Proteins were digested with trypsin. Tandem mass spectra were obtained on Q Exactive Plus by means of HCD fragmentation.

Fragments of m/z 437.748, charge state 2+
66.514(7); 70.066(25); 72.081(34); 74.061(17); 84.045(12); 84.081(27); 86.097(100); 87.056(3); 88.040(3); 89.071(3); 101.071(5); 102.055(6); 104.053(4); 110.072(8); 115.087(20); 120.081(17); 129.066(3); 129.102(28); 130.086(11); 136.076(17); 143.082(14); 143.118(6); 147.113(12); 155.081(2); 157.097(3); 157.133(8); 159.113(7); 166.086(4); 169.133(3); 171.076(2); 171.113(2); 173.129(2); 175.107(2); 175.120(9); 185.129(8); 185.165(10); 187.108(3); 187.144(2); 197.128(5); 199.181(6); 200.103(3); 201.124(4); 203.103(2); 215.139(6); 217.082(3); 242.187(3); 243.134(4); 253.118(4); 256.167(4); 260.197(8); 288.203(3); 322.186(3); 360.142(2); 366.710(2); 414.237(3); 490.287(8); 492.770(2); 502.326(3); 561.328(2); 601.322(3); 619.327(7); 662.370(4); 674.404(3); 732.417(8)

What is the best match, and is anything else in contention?
AALETELK (firm)

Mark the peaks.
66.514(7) [?]; 70.066(25) [?]; 72.081(34) [?]; 74.061(17) [Imm-T]; 84.045(12) [Imm-E-H2O]; 84.081(27) [Imm-K-NH3]; 86.097(100) [Imm-L/I]; 87.056(3) [?]; 88.040(3) [?]; 89.071(3) [?]; 101.071(5) [?]; 102.055(6) [Imm-E]; 104.053(4) [?]; 110.072(8) [?]; 115.087(20) [a2]; 120.081(17) [?]; 129.066(3) [?]; 129.102(28) [y1-H2O]; 130.086(11) [y1-NH3]; 136.076(17) [?]; 143.082(14) [b2]; 143.118(6) [?]; 147.113(12) [y1]; 155.081(2) [?]; 157.097(3) [?]; 157.133(8) [?]; 159.113(7) [?]; 166.086(4) [?]; 169.133(3) [?]; 171.076(2) [?]; 171.113(2) [?]; 173.129(2) [?]; 175.107(2) [?]; 175.120(9) [?]; 185.129(8) [?]; 185.165(10) [?]; 187.108(3) [?]; 187.144(2) [?]; 197.128(5) [?]; 199.181(6) [?]; 200.103(3) [?]; 201.124(4) [?]; 203.103(2) [?]; 215.139(6) [?]; 217.082(3) [?]; 242.187(3) [y2-H2O]; 243.134(4) [?]; 253.118(4) [?]; 256.167(4) [b3]; 260.197(8) [y2]; 288.203(3) [?]; 322.186(3) [?]; 360.142(2) [internal ETE]; 366.710(2) [y6^2+]; 414.237(3) [?]; 490.287(8) [y4]; 492.770(2) [?]; 502.326(3) [?]; 561.328(2) [?]; 601.322(3) [y5-H2O]; 619.327(7) [y5]; 662.370(4) [?]; 674.404(3) [?]; 732.417(8) [y6]

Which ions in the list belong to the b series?
b2 and b3.